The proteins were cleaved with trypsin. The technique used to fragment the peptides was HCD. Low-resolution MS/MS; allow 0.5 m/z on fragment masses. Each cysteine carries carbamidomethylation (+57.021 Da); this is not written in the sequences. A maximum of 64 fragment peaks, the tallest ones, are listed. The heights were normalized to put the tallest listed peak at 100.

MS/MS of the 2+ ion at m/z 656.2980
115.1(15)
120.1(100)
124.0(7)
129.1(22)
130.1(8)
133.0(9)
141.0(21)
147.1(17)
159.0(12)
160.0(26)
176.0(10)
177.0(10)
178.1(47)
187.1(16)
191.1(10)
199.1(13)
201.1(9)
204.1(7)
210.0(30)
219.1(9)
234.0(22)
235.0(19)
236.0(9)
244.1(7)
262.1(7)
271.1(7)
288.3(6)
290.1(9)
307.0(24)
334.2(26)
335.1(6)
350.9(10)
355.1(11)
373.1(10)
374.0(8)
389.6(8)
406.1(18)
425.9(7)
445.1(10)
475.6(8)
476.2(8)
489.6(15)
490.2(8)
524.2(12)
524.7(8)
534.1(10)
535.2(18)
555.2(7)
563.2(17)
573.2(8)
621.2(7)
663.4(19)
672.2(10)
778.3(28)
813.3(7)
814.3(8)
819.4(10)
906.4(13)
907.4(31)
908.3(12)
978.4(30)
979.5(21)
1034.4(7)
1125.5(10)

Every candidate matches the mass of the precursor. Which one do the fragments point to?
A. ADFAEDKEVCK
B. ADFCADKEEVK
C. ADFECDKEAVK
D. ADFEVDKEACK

ADFAEDKEVCK (A). b and y ions that find a matching peak: 17 for A, 10 for B, 9 for C and 9 for D.

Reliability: 0.99
Interpreted peaks: 120.1 immonium F, 129.1 y1-H2O, 147.1 y1, 159.0 a2, 187.1 b2, 290.1 y2-NH3, 307.0 y2, 334.2 b3, 406.1 y3, 489.6 y8²⁺, 534.1 b5, 535.2 y4, 563.2 y9²⁺, 621.2 a6, 663.4 y5, 778.3 y6, 906.4 b8, 907.4 y7, 908.3 y7 isotope, 978.4 y8, 979.5 y8 isotope, 1125.5 y9